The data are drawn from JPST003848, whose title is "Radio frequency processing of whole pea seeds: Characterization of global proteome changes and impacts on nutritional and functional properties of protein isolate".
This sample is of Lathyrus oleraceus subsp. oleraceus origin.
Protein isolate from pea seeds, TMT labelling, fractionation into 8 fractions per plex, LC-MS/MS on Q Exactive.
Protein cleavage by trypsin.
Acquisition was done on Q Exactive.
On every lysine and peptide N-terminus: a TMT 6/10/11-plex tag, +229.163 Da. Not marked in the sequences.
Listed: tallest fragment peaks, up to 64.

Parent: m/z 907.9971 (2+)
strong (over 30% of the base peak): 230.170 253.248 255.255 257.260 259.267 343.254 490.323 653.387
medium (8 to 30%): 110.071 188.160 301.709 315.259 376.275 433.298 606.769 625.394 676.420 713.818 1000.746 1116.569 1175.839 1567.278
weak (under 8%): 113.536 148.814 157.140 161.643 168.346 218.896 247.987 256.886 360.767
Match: IFYHGYEAATGK
Match confidence: confident
Modified residues: only the fixed ones; Theoretical neutral mass: 1813.9769 Da; Error: +1.5 ppm; Share of listed intensity explained: 36%; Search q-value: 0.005; Observed mass: 1813.980 Da; Residues whose order the peaks leave open: H4-E7, A8-T10
What each peak is: 110.071 (imm. H), 230.170 (tag ion), 315.259 (a1), 343.254 (b1), 376.275 (y1), 433.298 (y2), 490.323 (b2), 625.394 (a3), 653.387 (b3), 676.420 (y5)